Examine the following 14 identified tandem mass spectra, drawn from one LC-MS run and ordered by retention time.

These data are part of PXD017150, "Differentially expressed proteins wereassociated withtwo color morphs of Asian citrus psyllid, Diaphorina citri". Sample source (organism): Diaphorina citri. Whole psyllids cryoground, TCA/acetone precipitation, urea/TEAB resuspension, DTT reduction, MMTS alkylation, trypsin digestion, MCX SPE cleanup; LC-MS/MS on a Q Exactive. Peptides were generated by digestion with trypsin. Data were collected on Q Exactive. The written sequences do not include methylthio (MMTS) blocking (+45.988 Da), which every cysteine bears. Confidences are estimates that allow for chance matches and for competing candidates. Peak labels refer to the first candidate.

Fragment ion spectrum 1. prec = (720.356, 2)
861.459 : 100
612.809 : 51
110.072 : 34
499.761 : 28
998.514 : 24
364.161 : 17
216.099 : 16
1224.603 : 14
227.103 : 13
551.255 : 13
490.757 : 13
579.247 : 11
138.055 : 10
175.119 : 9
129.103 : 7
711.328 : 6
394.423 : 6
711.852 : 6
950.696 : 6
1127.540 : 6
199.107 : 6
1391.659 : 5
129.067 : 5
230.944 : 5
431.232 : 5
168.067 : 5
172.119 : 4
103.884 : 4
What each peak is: [(175.119, "y1"), (861.459, "y8"), (431.232, "y8^2"), (998.514, "y9"), (499.761, "y9^2"), (1127.540, "y10"), (1224.603, "y11"), (612.809, "y11^2"), (216.099, "b2"), (579.247, "b5"), (551.255, "a5"), (711.852, "precursor-17^2"), (199.107, "internal PE-28"), (227.103, "internal PE"), (364.161, "internal PEH"), (110.072, "immonium H")]
Match: TNPEHPNYVAAAR (probable)

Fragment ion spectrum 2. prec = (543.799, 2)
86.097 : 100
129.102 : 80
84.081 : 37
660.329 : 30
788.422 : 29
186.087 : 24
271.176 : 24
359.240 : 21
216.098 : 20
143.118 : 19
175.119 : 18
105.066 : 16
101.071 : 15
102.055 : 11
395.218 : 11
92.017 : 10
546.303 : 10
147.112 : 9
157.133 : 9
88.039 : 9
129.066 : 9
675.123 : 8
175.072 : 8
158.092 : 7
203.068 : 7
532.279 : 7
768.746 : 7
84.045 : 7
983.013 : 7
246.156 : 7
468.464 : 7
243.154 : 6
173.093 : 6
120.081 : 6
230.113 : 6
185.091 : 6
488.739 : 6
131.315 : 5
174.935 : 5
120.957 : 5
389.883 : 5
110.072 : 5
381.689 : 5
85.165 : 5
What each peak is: [(175.119, "y1"), (246.156, "y2"), (359.240, "y3"), (660.329, "y6"), (788.422, "y7"), (129.066, "b2"), (186.087, "b3"), (101.071, "a2"), (158.092, "a3"), (84.081, "immonium K-17"), (86.097, "immonium L/I"), (88.039, "immonium D")]
Match: GAGIKDADIAR (secure)

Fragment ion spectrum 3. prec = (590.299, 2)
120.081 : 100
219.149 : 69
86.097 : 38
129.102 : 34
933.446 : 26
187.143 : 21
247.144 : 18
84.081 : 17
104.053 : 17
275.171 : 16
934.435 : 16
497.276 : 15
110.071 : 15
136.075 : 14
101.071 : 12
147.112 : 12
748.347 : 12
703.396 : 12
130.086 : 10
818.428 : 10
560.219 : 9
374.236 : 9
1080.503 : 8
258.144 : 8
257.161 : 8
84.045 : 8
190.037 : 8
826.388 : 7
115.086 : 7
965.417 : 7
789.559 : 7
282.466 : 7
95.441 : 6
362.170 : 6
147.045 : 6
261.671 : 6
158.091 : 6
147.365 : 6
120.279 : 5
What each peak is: [(147.112, "y1"), (275.171, "y2"), (374.236, "y3"), (703.396, "y6"), (818.428, "y7"), (933.446, "y8"), (1080.503, "y9"), (247.144, "b2"), (362.170, "b3"), (129.102, "y1-18"), (130.086, "y1-17"), (257.161, "y2-18"), (258.144, "y2-17"), (219.149, "a2"), (84.045, "immonium E-18"), (84.081, "immonium K-17"), (86.097, "immonium L/I"), (101.071, "immonium Q"), (120.081, "immonium F")]
Match: VFDDSELVQK (secure)

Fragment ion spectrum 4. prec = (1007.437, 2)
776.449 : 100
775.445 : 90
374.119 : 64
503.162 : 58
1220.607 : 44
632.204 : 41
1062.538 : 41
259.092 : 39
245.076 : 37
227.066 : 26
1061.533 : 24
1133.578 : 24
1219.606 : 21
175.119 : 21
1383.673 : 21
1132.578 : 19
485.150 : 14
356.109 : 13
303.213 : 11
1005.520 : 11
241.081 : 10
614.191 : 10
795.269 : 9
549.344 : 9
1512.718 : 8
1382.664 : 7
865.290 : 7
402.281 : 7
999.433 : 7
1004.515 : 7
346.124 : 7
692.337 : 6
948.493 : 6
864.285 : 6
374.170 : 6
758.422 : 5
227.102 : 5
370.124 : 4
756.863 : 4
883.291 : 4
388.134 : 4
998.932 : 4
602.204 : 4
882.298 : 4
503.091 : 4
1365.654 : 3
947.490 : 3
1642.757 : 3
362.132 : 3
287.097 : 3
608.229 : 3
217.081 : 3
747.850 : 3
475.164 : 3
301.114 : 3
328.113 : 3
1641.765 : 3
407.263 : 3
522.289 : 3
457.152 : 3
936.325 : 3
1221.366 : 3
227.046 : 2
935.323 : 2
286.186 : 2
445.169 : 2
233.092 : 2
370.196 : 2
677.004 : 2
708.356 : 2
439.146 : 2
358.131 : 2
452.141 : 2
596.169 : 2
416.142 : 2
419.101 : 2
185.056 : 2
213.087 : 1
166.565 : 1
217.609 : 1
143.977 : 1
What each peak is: [(175.119, "y1"), (303.213, "y2"), (402.281, "y3"), (549.344, "y4"), (775.445, "y6"), (947.490, "y8"), (1004.515, "y9"), (1061.533, "y10"), (1132.578, "y11"), (1219.606, "y12"), (1382.664, "y13"), (245.076, "b2"), (374.119, "b3"), (503.162, "b4"), (632.204, "b5"), (795.269, "b6"), (882.298, "b7"), (286.186, "y2-17"), (758.422, "y6-17"), (747.850, "y14-17^2"), (227.066, "b2-18"), (356.109, "b3-18"), (485.150, "b4-18"), (614.191, "b5-18"), (864.285, "b7-18"), (935.323, "b8-18"), (217.081, "a2"), (346.124, "a3"), (475.164, "a4"), (213.087, "internal DP"), (227.102, "internal PE"), (241.081, "internal EE-18"), (259.092, "internal EE"), (287.097, "internal GGGD"), (370.124, "internal EEE-18"), (374.170, "internal PEF"), (388.134, "internal EEE"), (936.325, "b8-18 M+1"), (1133.578, "y11 M+1")]
Match: [+42.0106]-SDEEEYSAGGGDPEFVKR (secure)

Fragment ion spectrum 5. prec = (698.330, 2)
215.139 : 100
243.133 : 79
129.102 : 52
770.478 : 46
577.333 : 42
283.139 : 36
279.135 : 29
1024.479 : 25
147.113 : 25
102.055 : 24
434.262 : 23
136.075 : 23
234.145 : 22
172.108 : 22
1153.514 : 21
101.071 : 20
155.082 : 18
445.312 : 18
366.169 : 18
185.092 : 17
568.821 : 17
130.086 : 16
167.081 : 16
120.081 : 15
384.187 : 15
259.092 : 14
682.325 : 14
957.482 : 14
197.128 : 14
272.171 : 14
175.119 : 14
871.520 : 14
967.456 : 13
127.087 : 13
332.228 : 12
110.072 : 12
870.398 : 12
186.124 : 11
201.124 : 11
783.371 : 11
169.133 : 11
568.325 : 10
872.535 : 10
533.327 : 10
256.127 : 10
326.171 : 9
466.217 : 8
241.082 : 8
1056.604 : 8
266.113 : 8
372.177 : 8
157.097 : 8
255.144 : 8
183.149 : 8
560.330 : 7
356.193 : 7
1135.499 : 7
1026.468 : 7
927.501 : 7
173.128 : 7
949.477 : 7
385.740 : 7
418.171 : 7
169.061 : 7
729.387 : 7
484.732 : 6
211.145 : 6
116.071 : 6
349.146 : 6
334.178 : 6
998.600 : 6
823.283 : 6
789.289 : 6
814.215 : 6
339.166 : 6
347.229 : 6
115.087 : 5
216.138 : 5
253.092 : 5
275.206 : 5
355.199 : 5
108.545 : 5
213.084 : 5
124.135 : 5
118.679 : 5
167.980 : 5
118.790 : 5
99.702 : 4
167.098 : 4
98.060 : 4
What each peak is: [(147.113, "y1"), (234.145, "y2"), (347.229, "y3"), (434.262, "y4"), (533.327, "y5"), (682.325, "y6"), (783.371, "y7"), (870.398, "y8"), (967.456, "y9"), (1024.479, "y10"), (1153.514, "y11"), (243.133, "b2"), (372.177, "b3"), (129.102, "y1-18"), (130.086, "y1-17"), (215.139, "a2"), (102.055, "immonium E")]
Match: LEEGPSTCVSLSK (secure)

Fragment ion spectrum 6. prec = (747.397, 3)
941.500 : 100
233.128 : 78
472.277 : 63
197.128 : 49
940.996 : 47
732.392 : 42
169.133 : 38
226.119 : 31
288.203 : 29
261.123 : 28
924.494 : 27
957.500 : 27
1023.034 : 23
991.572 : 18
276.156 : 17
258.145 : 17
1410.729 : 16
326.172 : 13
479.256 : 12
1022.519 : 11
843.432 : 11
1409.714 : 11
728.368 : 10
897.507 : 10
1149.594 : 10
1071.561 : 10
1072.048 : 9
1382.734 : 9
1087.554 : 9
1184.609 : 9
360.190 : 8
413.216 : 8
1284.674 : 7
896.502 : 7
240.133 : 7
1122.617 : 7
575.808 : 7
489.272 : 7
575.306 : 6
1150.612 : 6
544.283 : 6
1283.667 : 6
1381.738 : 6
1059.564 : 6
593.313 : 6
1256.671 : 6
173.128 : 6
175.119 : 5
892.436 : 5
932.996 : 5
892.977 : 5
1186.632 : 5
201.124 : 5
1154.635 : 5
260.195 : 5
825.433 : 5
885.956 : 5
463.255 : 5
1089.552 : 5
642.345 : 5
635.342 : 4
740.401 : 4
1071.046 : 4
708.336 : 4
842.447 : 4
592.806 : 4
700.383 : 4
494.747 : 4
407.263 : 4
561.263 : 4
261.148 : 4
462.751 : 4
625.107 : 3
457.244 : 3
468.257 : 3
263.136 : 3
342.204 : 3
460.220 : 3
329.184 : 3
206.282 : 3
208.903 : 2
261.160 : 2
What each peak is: [(276.156, "y2"), (472.277, "y4"), (635.342, "y5"), (732.392, "y6"), (957.500, "y8"), (479.256, "y8^2"), (940.996, "y16^2"), (1022.519, "y17^2"), (1071.046, "y18^2"), (197.128, "b2"), (360.190, "b3"), (457.244, "b4"), (924.494, "b8"), (462.751, "b8^2"), (1087.554, "b9"), (544.283, "b9^2"), (1184.609, "b10"), (592.806, "b10^2"), (1283.667, "b11"), (642.345, "b11^2"), (258.145, "y2-18"), (842.447, "y7-18"), (843.432, "y7-17"), (169.133, "a2"), (896.502, "a8"), (1059.564, "a9"), (226.119, "internal PQ"), (233.128, "internal PY-28"), (261.123, "internal PY"), (326.172, "internal PVE"), (468.257, "internal PVDR"), (728.368, "internal PYPVDR"), (593.313, "b10^2 M+1"), (941.500, "y16^2 M+1"), (1284.674, "b11 M+1")]
Match: VPYPVDRPYPVPQPYPVEK (secure)

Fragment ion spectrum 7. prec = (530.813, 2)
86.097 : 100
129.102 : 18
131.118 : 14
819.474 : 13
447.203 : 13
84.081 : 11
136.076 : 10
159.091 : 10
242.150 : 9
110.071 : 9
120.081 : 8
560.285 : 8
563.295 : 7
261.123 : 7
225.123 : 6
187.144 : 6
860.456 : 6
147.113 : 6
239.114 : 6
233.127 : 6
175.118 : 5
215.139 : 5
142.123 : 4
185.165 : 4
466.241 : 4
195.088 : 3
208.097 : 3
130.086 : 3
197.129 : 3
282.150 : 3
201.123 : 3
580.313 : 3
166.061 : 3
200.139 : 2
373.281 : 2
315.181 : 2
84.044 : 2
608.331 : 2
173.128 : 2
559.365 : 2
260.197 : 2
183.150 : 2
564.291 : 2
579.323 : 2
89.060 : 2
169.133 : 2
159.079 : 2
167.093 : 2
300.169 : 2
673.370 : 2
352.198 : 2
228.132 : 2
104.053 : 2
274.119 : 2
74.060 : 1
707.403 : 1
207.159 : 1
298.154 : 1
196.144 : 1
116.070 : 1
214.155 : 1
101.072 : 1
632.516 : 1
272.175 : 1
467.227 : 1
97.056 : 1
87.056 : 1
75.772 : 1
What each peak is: [(147.113, "y1"), (260.197, "y2"), (373.281, "y3"), (559.365, "y4"), (819.474, "y6"), (242.150, "b2"), (129.102, "y1-18"), (130.086, "y1-17"), (225.123, "b2-17"), (214.155, "a2"), (233.127, "internal PY-28"), (261.123, "internal PY"), (272.175, "internal WI-28"), (300.169, "internal WI"), (447.203, "internal PYW"), (560.285, "internal PYWI"), (673.370, "internal PYWII"), (84.044, "immonium Q-17"), (84.081, "immonium K-17"), (86.097, "immonium L/I"), (101.072, "immonium Q"), (136.076, "immonium Y"), (159.091, "immonium W")]
Match: IQPYWIIK (probable)

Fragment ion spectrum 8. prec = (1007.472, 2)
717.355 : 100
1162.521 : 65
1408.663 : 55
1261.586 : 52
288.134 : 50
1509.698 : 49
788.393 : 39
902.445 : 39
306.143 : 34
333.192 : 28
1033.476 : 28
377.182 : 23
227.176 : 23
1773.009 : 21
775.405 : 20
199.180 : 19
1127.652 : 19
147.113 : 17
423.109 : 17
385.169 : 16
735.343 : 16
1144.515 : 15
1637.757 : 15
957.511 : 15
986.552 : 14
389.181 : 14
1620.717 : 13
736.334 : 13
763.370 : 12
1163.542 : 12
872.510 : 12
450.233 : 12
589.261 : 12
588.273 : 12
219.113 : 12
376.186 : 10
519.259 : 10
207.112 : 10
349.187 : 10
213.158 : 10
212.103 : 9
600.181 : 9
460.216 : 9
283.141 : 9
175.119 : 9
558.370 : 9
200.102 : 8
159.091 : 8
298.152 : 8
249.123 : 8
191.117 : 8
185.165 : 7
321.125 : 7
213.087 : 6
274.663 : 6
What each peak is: [(147.113, "y1"), (333.192, "y2"), (519.259, "y4"), (717.355, "y6"), (788.393, "y7"), (902.445, "y8"), (1033.476, "y9"), (1162.521, "y10"), (1261.586, "y11"), (1408.663, "y12"), (1509.698, "y13"), (1637.757, "y14"), (306.143, "b3"), (377.182, "b4"), (1144.515, "y10-18"), (1620.717, "y14-17"), (288.134, "b3-18"), (588.273, "b6-18"), (589.261, "b6-17"), (735.343, "b7-18"), (736.334, "b7-17"), (349.187, "a4"), (191.117, "internal FA-28"), (200.102, "internal AQ"), (219.113, "internal FA"), (249.123, "internal TF"), (283.141, "internal NAP"), (376.186, "internal FVE"), (385.169, "internal PTGE"), (159.091, "immonium W")]
Match: ASFAQTFVEMNAPTGEWK (secure)

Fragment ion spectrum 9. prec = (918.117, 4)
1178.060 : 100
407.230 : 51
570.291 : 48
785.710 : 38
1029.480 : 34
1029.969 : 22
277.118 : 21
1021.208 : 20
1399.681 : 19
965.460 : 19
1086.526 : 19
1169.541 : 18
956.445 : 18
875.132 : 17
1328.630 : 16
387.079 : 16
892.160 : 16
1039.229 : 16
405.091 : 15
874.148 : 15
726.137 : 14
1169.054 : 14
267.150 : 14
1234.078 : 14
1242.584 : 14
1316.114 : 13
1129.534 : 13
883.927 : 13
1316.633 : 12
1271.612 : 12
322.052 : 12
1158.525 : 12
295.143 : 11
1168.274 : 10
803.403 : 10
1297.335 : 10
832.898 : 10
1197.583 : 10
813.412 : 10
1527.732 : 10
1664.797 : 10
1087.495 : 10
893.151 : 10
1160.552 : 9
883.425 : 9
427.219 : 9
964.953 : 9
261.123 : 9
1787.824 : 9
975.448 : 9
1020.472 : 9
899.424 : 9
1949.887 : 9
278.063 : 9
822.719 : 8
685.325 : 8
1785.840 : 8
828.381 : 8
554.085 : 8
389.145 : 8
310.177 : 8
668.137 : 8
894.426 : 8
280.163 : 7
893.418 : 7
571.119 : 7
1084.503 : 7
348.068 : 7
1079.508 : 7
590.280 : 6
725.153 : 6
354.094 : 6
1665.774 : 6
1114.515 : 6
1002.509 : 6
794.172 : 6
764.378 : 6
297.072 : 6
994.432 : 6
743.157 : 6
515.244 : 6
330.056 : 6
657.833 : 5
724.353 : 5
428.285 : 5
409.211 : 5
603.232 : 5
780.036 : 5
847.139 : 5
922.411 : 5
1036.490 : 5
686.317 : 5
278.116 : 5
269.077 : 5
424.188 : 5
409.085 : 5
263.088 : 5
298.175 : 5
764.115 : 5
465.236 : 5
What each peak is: [(310.177, "y2"), (407.230, "y3"), (570.291, "y4"), (685.325, "y5"), (813.412, "y6"), (1029.480, "y8"), (515.244, "y8^2"), (1158.525, "y9"), (1271.612, "y10"), (1328.630, "y11"), (1399.681, "y12"), (1527.732, "y13"), (764.378, "y13^2"), (1664.797, "y14"), (832.898, "y14^2"), (883.425, "y15^2"), (964.953, "y16^2"), (724.353, "y18^3"), (1129.534, "y19^2"), (1178.060, "y20^2"), (785.710, "y20^3"), (1242.584, "y21^2"), (1316.114, "y22^2"), (278.063, "b2"), (571.119, "b5"), (743.157, "b7"), (892.160, "b8"), (1039.229, "b9"), (956.445, "y16-17^2"), (1020.472, "y17-18^2"), (1169.054, "y20-18^2"), (1169.541, "y20-17^2"), (1234.078, "y21-17^2"), (348.068, "b3-17"), (405.091, "b4-17"), (554.085, "b5-17"), (668.137, "b6-18"), (725.153, "b7-18"), (726.137, "b7-17"), (874.148, "b8-18"), (875.132, "b8-17"), (1021.208, "b9-18"), (1168.274, "b10-18"), (1297.335, "b11-18"), (261.123, "internal YP"), (267.150, "internal FF-28"), (269.077, "internal CF-28"), (277.118, "internal FE"), (280.163, "internal PSI-18"), (295.143, "internal FF"), (297.072, "internal CF"), (298.175, "internal PSI"), (322.052, "internal GCD"), (354.094, "internal GCF"), (409.085, "internal SGCD"), (424.188, "internal FFE"), (427.219, "internal EPSI"), (590.280, "internal PSIEY"), (883.927, "y15^2 M+1"), (965.460, "y16^2 M+1")]
Match: QCSGCDGCFFEPSIEYTHQAGLESEKDYPYK (secure)

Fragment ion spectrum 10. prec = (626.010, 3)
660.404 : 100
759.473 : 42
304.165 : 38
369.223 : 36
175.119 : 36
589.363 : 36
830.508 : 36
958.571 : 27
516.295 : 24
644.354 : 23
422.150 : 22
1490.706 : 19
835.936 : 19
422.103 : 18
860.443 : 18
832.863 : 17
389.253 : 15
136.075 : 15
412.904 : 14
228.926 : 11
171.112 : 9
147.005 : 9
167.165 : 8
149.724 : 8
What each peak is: [(175.119, "y1"), (589.363, "y5"), (660.404, "y6"), (759.473, "y7"), (830.508, "y8"), (958.571, "y9"), (304.165, "b3"), (171.112, "internal IG")]
Match: VGFIGAGNMAQAVATSLIR (probable)

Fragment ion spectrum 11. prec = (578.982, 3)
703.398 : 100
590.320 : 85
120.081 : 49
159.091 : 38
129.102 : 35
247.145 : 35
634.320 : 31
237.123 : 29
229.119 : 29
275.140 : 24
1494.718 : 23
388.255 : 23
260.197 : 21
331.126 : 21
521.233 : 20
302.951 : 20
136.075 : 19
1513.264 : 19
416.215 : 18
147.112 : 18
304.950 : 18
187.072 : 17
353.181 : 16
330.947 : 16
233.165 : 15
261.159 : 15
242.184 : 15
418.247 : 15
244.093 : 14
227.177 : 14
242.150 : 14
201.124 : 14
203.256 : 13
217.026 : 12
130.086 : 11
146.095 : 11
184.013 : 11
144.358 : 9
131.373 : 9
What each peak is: [(147.112, "y1"), (260.197, "y2"), (388.255, "y4"), (590.320, "y6"), (703.398, "y7"), (521.233, "b4"), (634.320, "b5"), (129.102, "y1-18"), (130.086, "y1-17"), (237.123, "a2"), (242.150, "internal GAL"), (244.093, "internal DGA"), (331.126, "internal SDGA"), (136.075, "immonium Y")]
Match: TYQQLLDAVISDGALK (probable)

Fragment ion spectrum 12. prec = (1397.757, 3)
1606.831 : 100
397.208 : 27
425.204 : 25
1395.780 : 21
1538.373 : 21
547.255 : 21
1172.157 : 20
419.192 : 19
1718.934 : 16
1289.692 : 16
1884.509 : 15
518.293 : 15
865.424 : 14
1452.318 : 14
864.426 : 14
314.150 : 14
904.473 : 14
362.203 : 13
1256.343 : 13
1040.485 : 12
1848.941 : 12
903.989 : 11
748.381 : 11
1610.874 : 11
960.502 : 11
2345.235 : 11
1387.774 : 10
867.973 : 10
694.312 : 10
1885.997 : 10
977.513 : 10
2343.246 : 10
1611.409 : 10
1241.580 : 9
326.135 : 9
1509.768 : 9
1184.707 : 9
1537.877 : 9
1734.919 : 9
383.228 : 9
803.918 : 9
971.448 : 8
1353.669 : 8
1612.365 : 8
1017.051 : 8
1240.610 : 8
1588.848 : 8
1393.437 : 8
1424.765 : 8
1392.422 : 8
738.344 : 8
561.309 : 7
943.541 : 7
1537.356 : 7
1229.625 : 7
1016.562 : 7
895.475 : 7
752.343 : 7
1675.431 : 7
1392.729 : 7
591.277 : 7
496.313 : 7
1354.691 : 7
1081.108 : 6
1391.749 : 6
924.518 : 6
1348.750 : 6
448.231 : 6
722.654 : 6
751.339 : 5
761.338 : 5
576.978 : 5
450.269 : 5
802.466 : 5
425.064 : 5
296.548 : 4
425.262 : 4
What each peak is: [(362.203, "y3"), (518.293, "y5"), (748.381, "y7"), (1040.485, "y9"), (1240.610, "y11"), (1353.669, "y12"), (1509.768, "y14"), (1606.831, "y15"), (803.918, "y15^2"), (1734.919, "y16"), (867.973, "y16^2"), (924.518, "y17^2"), (1016.562, "y19^2"), (1172.157, "y22^2"), (1395.780, "y26^2"), (1452.318, "y27^2"), (1537.356, "y29^2"), (1610.874, "y30^2"), (326.135, "b3"), (425.204, "b4"), (971.448, "b10"), (1848.941, "b18"), (1588.848, "y15-18"), (591.277, "b6-18"), (738.344, "b7-18"), (397.208, "a4"), (1391.749, "precursor-18^3"), (383.228, "internal PTLA"), (419.192, "internal PSFS"), (448.231, "internal PNHV"), (496.313, "internal PTLAI")]
Match: [-17.0265]-QVDVPSFSGAFGILPNHVPTLAILKPGVITVYETEGVSQK (probable)

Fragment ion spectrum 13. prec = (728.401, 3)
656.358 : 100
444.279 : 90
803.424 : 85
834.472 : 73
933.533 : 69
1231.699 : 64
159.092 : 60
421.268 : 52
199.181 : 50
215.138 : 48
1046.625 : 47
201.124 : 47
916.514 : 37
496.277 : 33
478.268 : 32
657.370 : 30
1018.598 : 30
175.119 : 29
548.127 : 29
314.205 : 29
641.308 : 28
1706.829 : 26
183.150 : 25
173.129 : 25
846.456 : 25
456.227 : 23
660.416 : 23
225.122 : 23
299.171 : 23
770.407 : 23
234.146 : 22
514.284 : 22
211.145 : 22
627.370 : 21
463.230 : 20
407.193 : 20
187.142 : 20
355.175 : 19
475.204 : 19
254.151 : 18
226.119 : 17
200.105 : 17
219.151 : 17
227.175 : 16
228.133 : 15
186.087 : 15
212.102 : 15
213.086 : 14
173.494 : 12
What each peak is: [(234.146, "y2"), (444.279, "y4"), (656.358, "y6"), (803.424, "y7"), (916.514, "y8"), (514.284, "b5"), (627.370, "b6"), (225.122, "b2-18"), (496.277, "b5-18"), (215.138, "a2"), (299.171, "internal NAI"), (355.175, "internal PAW"), (159.092, "immonium W")]
Match: ELGLTLPAWTNAIFPDPLSK (probable)

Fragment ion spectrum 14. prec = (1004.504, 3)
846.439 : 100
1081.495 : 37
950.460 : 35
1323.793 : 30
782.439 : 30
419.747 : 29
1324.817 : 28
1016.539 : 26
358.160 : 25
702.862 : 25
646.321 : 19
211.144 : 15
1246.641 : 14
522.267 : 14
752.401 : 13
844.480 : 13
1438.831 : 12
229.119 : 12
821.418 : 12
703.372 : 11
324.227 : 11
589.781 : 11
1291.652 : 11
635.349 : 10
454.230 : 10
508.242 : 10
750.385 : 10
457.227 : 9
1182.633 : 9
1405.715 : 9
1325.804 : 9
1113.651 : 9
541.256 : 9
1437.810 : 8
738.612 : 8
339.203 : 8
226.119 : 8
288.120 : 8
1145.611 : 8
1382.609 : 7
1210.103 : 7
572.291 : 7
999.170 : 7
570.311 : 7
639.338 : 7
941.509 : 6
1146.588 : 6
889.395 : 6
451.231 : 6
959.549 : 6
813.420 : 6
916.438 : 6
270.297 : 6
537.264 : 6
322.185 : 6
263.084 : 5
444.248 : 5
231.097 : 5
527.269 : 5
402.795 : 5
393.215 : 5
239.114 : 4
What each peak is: [(393.215, "y3"), (508.242, "y4"), (846.439, "y7"), (1016.539, "y9"), (1246.641, "y11"), (322.185, "b3"), (451.231, "b4"), (226.119, "b4^2"), (522.267, "b5"), (635.349, "b6"), (750.385, "b7"), (821.418, "b8"), (950.460, "b9"), (1081.495, "b10"), (541.256, "b10^2"), (589.781, "b11^2"), (1291.652, "b12"), (646.321, "b12^2"), (702.862, "b13^2"), (752.401, "b14^2"), (444.248, "y4-64"), (782.439, "y7-64"), (941.509, "y8-18"), (1182.633, "y11-64"), (211.144, "internal PL"), (229.119, "internal LD"), (231.097, "internal TE"), (288.120, "internal TEG"), (324.227, "internal PLI"), (339.203, "internal IPQ"), (454.230, "internal PQLD"), (572.291, "internal PLIVC")]
Match: AIHEALDAEMPLIVCITEGIPQLDM[+15.9949]VK (secure)